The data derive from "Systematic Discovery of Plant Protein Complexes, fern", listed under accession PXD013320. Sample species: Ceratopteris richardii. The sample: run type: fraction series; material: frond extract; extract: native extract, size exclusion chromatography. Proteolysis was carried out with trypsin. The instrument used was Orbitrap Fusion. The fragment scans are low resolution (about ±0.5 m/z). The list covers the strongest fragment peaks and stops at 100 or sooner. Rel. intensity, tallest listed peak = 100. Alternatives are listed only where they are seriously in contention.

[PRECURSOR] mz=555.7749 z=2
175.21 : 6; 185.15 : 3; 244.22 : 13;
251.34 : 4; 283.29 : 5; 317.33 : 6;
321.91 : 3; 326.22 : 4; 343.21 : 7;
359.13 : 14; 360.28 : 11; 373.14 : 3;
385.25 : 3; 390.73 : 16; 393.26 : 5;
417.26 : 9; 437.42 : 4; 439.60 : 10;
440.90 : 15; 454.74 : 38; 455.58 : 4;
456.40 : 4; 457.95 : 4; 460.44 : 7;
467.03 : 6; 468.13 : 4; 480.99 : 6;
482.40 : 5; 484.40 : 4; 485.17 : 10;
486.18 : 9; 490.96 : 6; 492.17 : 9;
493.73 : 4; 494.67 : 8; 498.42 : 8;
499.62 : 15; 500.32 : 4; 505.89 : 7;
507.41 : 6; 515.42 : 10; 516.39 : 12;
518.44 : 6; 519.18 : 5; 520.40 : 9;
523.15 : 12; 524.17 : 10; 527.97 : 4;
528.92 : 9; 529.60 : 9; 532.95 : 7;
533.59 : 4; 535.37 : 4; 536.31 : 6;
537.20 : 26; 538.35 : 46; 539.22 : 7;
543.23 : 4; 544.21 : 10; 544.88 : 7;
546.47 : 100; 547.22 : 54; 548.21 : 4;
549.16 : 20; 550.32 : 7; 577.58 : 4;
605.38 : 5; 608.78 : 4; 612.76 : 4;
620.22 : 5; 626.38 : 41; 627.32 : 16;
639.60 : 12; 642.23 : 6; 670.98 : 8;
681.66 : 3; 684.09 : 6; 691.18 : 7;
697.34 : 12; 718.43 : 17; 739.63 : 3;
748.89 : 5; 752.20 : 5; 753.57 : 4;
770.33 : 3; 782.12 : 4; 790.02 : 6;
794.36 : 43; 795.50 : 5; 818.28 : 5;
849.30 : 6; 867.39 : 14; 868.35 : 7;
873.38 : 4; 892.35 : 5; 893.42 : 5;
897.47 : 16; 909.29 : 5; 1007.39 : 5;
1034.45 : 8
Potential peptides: {"SDNPAPGIDPK": 0.99}
Modifications: none; Intensity explained: 32%; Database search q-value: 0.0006; Protein: HP domain-containing protein (KP509_23G079800, A0A8T2S3K6); Species: Ceratopteris richardii; Observed mass: 1109.535 Da
Fragment matches: b2-H2O+ at 185.15 | y2+ at 244.22 | y3+ at 359.13 | y9++ at 454.74 | b5+ at 485.17 | parent-H2O++ at 546.47 | y6+ at 626.38 | y6+ M+1 at 627.32 | y7+ at 697.34 | y8+ at 794.36 | y8+ M+1 at 795.50 | b9-H2O+ at 849.30 | b9+ at 867.39 | b9+ M+1 at 868.35